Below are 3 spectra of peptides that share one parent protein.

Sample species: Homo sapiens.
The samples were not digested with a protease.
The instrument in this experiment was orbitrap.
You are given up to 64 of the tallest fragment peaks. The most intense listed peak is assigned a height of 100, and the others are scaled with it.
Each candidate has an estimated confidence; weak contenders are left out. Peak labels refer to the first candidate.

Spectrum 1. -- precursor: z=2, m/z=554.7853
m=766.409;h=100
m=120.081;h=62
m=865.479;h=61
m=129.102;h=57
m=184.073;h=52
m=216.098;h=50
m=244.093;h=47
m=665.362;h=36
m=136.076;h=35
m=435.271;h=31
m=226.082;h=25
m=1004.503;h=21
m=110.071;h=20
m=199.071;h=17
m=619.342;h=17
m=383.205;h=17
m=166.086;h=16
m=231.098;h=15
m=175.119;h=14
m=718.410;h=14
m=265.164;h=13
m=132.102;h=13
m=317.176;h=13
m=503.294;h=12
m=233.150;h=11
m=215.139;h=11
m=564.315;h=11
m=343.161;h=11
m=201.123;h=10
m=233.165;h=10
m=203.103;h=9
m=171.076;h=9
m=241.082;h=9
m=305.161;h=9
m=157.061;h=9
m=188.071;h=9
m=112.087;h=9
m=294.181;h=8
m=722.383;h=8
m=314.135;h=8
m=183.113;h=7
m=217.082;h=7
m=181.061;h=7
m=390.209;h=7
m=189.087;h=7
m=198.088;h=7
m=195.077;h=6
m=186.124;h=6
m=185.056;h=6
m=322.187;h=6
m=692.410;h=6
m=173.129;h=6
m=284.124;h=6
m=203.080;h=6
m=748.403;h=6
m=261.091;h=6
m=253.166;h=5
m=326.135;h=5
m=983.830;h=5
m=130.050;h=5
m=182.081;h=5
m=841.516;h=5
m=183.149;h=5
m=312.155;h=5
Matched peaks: 166.086: y1 +F, 322.187: y2 +R, 435.271: y3 +I, 564.315: y4 +E, 665.362: y5 +T, 766.409: y6 +T, 865.479: y7 +V, 244.093: b2 +NE, 343.161: b3 +V, 305.161: y2-NH3, 748.403: y6-H2O, 226.082: b2-H2O, 326.135: b3-NH3, 216.098: a2, 173.129: VT-CO internal, 183.113: VT-H2O internal, 201.123: VT internal, 203.103: TT internal, 231.098: TE internal, 112.087: imm(R-NH3), 120.081: imm(F)
Best candidate: NEVTTEIRF [high, 99%]

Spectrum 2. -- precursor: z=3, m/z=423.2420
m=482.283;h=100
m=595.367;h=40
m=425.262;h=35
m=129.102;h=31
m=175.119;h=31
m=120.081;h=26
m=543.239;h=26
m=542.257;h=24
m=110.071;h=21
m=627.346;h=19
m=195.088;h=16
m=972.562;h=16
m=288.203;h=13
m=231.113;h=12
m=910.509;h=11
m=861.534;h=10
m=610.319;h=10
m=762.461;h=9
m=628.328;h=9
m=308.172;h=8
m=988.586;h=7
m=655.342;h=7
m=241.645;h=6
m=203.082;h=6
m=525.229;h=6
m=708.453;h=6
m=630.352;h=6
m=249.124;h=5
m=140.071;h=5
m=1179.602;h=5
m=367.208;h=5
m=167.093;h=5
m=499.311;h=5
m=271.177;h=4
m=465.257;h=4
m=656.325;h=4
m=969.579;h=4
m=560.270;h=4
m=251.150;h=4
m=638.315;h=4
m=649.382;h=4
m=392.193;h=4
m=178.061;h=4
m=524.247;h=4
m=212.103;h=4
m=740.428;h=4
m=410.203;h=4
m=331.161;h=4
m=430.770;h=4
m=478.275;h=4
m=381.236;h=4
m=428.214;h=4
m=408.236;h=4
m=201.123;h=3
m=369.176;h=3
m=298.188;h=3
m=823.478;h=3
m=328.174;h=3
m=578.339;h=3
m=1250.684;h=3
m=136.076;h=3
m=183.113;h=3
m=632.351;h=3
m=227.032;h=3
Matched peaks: 175.119: y1 +R, 288.203: y2 +L, 425.262: y3 +H, 482.283: y4 +G, 241.645: y4 2+, 595.367: y5 +L, 298.188: y5 2+, 708.453: y6 +I, 823.478: y7 +D, 910.509: y8 +S, 560.270: b5, 271.177: y2-NH3, 408.236: y3-NH3, 465.257: y4-NH3, 578.339: y5-NH3, 212.103: b2-H2O, 428.214: b4-NH3, 542.257: b5-H2O, 543.239: b5-NH3, 655.342: b6-H2O, 656.325: b6-NH3, 328.174: b6-H2O 2+, 167.093: GH-CO internal, 195.088: GH internal, 251.150: HL internal, 308.172: LGH internal, 331.161: KSD internal, 110.071: imm(H)
Best candidate: QTKSDILGHLR [high, 99%]

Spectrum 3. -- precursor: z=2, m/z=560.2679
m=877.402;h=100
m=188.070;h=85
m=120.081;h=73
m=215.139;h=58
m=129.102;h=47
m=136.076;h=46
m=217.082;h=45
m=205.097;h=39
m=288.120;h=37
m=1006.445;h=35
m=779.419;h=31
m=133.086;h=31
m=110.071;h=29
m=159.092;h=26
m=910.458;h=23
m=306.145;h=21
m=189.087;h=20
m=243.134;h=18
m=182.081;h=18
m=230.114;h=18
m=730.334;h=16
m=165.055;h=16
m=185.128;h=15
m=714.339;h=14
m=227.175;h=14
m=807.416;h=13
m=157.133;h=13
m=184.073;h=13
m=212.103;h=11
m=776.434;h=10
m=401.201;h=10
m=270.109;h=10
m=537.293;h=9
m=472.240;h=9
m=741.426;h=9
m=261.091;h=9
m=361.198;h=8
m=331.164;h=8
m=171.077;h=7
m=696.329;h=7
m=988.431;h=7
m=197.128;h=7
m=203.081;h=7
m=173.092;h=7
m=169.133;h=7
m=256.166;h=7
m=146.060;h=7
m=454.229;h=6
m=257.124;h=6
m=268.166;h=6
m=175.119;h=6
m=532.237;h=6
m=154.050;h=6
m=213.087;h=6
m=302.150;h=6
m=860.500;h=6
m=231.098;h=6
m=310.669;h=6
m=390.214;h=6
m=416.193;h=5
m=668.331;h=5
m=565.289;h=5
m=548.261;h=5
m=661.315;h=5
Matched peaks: 182.081: y1 +Y, 730.334: y6, 877.402: y7 +F, 1006.445: y8 +E, 243.134: b2 +LE, 807.416: b7, 988.431: y8-H2O, 215.139: a2, 779.419: a7, 361.198: FGR internal, 120.081: imm(F), 136.076: imm(Y)
Best candidate: LEFGRGFMY [high, 99%]

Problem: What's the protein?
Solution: Collagen alpha-3(VI) chain (COL6A3, P12111).